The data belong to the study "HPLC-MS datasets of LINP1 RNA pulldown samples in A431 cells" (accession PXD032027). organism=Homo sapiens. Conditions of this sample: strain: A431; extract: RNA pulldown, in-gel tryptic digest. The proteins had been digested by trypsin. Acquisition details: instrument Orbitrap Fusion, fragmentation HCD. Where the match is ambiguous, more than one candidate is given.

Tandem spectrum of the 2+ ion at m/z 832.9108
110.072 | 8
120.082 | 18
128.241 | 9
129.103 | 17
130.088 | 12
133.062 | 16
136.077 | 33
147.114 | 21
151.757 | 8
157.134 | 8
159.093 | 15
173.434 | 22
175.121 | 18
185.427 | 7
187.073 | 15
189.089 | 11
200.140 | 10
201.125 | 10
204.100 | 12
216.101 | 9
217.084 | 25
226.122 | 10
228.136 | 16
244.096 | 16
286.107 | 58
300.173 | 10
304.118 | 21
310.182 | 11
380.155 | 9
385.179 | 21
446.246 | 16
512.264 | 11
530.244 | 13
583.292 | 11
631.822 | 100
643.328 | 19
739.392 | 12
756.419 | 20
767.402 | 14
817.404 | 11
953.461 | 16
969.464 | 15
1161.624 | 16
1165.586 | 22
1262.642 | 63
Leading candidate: SESVPPVTDWAWYK
P(correct): 99%
Modifications: none
Molecular formula: C79H109N17O23
Theoretical neutral mass: 1663.7882 Da
Backbone bonds with an ion: 7 of 13
Protein match: Basigin (BSG, P35613)
Organism: Homo sapiens
Order not shown by the fragments: S1-E2, P6-V7, T8-W12
Fragment assignments:
110.072 | 8 (?)
120.082 | 18 (?)
128.241 | 9 (?)
129.103 | 17 (y_1-H2O)
130.088 | 12 (y_1-NH3)
133.062 | 16 (?)
136.077 | 33 (imm. Y)
147.114 | 21 (y_1)
151.757 | 8 (?)
157.134 | 8 (?)
159.093 | 15 (imm. W)
173.434 | 22 (?)
175.121 | 18 (?)
185.427 | 7 (?)
187.073 | 15 (?)
189.089 | 11 (a_2)
200.140 | 10 (?)
201.125 | 10 (internal VT)
204.100 | 12 (?)
216.101 | 9 (?)
217.084 | 25 (b_2)
226.122 | 10 (?)
228.136 | 16 (?)
244.096 | 16 (?)
286.107 | 58 (b_3-H2O)
300.173 | 10 (?)
304.118 | 21 (b_3)
310.182 | 11 (y_2)
380.155 | 9 (?)
385.179 | 21 (b_4-H2O)
446.246 | 16 (?)
512.264 | 11 (?)
530.244 | 13 (?)
583.292 | 11 (y_9^2)
631.822 | 100 (y_10^2)
643.328 | 19 (?)
739.392 | 12 (?)
756.419 | 20 (?)
767.402 | 14 (?)
817.404 | 11 (?)
953.461 | 16 (?)
969.464 | 15 (y_7)
1161.624 | 16 (?)
1165.586 | 22 (y_9)
1262.642 | 63 (y_10)